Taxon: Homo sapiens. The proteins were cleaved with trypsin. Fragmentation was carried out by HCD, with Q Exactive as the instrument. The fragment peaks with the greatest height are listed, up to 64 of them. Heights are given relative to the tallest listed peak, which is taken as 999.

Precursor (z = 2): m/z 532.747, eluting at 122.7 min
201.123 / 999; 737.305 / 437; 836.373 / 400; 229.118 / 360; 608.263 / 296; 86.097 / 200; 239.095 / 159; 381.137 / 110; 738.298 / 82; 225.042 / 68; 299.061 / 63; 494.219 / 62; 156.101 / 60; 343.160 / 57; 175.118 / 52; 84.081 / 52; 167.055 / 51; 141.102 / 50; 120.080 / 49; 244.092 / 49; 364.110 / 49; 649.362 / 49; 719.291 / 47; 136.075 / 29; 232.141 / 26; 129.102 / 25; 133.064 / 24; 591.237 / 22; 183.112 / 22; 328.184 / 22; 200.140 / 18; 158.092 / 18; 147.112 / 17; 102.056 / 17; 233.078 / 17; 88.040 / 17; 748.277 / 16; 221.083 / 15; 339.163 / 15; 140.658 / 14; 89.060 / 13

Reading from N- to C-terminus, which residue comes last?
R, that is, arginine.

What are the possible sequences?
DIVENIC(+45.99)GR (0.99)

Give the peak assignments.
- a2, 201.123
- y6, 737.305
- y7, 836.373
- b2, 229.118
- y5, 608.263
- immonium L/I, 86.097
- y3, 381.137
- y4, 494.219
- int. VEN, 343.160
- y1, 175.118
- int. EN, 244.092
- y3-NH3, 364.110
- y6-H2O, 719.291
- y2, 232.141
- y5-NH3, 591.237
- b3, 328.184
- y1-NH3, 158.092
- immonium E, 102.056
- a1, 88.040

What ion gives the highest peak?
The ion a2 gives the peak at m/z 201.123; it corresponds to the first 2 residues (DI), charge 1+, minus CO.

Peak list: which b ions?
b2 and b3.

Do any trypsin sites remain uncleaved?
There are none.